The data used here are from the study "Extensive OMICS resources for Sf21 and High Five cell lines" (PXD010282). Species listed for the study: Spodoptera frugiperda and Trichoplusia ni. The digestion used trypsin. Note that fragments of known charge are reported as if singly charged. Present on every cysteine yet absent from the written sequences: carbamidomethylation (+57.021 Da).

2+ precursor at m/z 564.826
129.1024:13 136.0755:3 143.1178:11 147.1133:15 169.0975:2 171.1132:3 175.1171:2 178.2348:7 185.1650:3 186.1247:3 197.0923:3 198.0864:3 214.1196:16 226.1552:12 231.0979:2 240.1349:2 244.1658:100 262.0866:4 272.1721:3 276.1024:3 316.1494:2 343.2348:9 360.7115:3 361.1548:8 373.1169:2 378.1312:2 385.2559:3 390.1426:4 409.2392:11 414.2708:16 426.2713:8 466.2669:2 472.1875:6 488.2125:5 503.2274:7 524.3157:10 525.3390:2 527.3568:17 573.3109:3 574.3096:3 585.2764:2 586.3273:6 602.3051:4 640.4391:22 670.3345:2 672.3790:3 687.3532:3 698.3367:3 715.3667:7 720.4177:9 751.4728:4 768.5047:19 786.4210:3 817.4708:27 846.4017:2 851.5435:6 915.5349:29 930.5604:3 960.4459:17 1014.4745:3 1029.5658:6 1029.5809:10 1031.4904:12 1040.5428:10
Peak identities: 147.11 = y1, 244.17 = y2, 343.23 = y3, 414.27 = y4, 527.36 = y5, 640.44 = y6, 768.50 = y7, 915.53 = y8, 1029.58 = y9, 214.12 = b2, 361.15 = b3, 602.31 = b5, 786.42 = b7, 129.10 = y1-H2O, 226.16 = y2-H2O, 751.47 = y7-NH3, 197.09 = b2-NH3, 472.19 = b4-NH3, 585.28 = b5-NH3, 186.12 = a2, 143.12 = internal AV-CO, 171.11 = internal AV, 262.09 = internal NM[Oxidation], 276.10 = internal M[Oxidation]Q, 390.14 = internal NM[Oxidation]Q, 426.27 = internal QLIA, 503.23 = internal NM[Oxidation]QL
Peptide candidates:
1. VNM[Oxidation]QLIAVPK [99%]
Calculated monoisotopic mass: 1127.6373 Da | Backbone bonds with an ion: 9 of 9 | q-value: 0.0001 | From protein: Xaa-Pro aminopeptidase ApepP isoform X1 (LOC113508972, A0A7E5X445) | Protein positions: 182-191 | Organism: Trichoplusia ni